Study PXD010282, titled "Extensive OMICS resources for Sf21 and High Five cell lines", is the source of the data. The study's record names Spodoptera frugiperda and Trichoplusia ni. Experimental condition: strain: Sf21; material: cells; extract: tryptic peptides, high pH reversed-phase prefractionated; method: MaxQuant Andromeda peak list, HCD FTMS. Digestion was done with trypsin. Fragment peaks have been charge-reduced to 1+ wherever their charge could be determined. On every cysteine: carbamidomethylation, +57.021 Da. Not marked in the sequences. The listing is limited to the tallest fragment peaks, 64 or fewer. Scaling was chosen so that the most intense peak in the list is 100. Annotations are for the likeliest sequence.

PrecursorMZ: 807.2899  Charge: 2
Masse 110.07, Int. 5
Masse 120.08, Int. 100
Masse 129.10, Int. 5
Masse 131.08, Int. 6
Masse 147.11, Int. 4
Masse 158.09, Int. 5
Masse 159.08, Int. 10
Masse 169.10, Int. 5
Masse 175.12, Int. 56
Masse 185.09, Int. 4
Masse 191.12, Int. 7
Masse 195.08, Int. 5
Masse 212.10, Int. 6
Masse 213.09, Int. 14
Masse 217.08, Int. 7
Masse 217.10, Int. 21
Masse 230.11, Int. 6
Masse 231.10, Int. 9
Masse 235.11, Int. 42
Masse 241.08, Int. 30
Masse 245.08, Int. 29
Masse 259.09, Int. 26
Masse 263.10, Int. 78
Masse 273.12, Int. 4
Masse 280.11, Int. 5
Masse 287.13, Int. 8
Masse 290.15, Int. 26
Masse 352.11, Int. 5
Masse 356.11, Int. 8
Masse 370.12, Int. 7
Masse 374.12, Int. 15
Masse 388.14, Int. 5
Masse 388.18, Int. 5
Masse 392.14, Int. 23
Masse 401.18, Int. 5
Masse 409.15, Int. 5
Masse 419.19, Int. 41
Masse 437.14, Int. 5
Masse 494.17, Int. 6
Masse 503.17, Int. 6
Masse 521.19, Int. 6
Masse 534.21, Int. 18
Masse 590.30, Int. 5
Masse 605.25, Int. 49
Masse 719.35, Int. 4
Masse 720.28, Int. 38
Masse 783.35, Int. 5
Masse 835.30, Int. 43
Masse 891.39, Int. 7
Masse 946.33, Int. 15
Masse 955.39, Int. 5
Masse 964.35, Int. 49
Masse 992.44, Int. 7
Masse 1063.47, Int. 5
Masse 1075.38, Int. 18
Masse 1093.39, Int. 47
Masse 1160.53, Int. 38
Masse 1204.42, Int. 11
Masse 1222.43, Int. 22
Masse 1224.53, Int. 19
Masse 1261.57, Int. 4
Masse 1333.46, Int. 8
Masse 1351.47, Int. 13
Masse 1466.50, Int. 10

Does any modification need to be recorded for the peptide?
The answer is no.

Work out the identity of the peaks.
175.12 y1 +R; 290.15 y2 +D; 419.19 y3 +E; 534.21 y4 +D; 605.25 y5 +A; 720.28 y6 +D; 835.30 y7 +D; 964.35 y8 +E; 1093.39 y9 +E; 1222.43 y10 +E; 1351.47 y11 +E; 1466.50 y12 +D; 263.10 b2 +FD; 392.14 b3 +E; 521.19 b4 +E; 158.09 y1-NH3; 273.12 y2-NH3; 401.18 y3-H2O; 409.15 y7-H2O^2; 946.33 y8-H2O; 1075.38 y9-H2O; 1204.42 y10-H2O; 1333.46 y11-H2O; 235.11 a2; 217.08 internal-DE-CO; 231.10 internal-EE-CO; 241.08 internal-EE-H2O; 245.08 internal-DE; 259.09 internal-EE; 356.11 internal-DEE-H2O; 370.12 internal-EEE-H2O; 374.12 internal-DEE; 388.14 internal-EEE; 120.08 imm F

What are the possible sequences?
1. FDEEEEDDADEDR - 99%

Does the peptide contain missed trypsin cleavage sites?
No missed sites.

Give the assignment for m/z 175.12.
m/z 175.12 = y1; the last residue (R), charge 1+.

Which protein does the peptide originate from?
Zinc finger protein swm isoform X1 (LOC118280470, A0A9R0E302, Spodoptera frugiperda), residues 928 to 940.

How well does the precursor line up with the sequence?
m/z calculated: 807.2897. Resulting error: +0.2 ppm.